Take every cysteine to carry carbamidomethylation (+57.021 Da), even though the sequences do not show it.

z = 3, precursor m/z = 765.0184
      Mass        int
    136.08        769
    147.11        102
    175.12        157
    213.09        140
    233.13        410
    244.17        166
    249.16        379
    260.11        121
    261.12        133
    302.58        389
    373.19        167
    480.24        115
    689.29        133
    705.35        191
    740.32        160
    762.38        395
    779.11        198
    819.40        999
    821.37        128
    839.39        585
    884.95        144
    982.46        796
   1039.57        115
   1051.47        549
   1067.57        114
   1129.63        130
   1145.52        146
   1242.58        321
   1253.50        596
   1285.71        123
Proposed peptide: KHEESEVPDPYYGGPQGFEK [99%]
Elemental formula: C103H145N25O35
Calculated mass: 2292.0335 Da
Share of listed intensity explained: 67%
Bonds covered: 10 of 19
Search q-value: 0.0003
Order not fixed by the main ion series: K1-E6, P8-D9, P15-Q16, G17-E19
Fragment annotation:
y8: 819.40
y9: 982.46
imm(Y): 136.08
b7: 839.39
b9: 1051.47
int. PY-CO: 233.13
y7: 762.38
y11: 1242.58
y6: 705.35
b6: 740.32
y10: 1145.52
int. PD: 213.09
int. PY: 261.12
b7-H2O: 821.37
y4: 480.24
y1: 147.11

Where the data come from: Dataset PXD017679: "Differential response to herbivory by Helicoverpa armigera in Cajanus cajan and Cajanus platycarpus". The sample is from Cajanus cajan. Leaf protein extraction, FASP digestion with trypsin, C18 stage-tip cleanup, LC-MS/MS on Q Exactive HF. Conditions of this sample: material: leaf. Digest: trypsin. Spectrometer: Q Exactive HF.